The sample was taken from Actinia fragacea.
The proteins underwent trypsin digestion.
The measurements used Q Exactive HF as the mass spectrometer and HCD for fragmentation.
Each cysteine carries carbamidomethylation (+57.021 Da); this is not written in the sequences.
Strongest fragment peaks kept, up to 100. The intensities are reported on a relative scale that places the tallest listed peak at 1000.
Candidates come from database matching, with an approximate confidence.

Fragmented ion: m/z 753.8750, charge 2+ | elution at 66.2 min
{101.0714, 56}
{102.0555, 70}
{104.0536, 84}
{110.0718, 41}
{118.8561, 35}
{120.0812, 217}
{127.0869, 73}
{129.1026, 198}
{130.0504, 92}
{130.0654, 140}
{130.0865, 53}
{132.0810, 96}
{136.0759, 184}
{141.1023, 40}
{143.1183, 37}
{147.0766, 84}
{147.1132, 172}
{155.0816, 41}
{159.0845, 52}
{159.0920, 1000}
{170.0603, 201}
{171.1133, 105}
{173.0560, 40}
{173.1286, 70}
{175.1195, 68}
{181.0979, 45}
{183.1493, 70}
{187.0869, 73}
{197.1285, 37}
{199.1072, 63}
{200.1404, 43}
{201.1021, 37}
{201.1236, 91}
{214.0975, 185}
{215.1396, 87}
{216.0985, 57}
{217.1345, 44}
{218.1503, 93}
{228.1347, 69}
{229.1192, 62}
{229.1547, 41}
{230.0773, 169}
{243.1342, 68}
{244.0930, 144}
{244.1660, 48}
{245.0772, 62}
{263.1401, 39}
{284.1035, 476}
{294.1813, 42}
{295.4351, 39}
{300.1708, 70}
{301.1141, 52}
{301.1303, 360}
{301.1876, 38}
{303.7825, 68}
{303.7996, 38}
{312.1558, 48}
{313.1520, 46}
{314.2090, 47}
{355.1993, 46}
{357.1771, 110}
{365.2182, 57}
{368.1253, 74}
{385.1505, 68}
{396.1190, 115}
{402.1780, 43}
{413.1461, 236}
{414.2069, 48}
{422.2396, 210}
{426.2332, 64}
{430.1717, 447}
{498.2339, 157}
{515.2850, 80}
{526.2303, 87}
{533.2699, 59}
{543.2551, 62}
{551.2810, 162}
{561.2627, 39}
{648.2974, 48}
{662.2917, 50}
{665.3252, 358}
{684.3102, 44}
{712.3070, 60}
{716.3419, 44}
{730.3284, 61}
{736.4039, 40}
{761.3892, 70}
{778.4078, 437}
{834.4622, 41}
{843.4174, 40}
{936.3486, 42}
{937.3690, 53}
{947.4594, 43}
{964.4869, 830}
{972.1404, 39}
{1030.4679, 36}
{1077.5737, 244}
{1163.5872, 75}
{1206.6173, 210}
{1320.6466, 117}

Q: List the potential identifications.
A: WNEIWLNEGFAK
Estimated confidence: 99%

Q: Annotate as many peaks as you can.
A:
102.06  immonium E
120.08  immonium F
129.10  y1-H2O
130.09  y1-NH3
147.11  y1
159.09  immonium W
200.14  y2-H2O
201.12  y2-NH3
215.14  int EI-CO
216.10  int NE-CO
218.15  y2
228.13  int LN
243.13  int EI
244.09  int NE
284.10  b2-NH3
300.17  int IW
301.11  int NEG
301.13  b2
357.18  int NEI
365.22  y3
402.18  a3
413.15  b3-NH3
422.24  y4
430.17  b3
526.23  b4-NH3
533.27  y5-H2O
543.26  b4
551.28  y5
648.30  y6-NH3
665.33  y6
712.31  b5-NH3
761.39  y7-NH3
778.41  y7
947.46  y8-NH3
964.49  y8
1077.57  y9
1206.62  y10
1320.65  y11

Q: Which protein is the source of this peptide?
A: Aminopeptidase (LOC116303662, A0A6P8IQB2, Actinia tenebrosa), residues 418 to 429.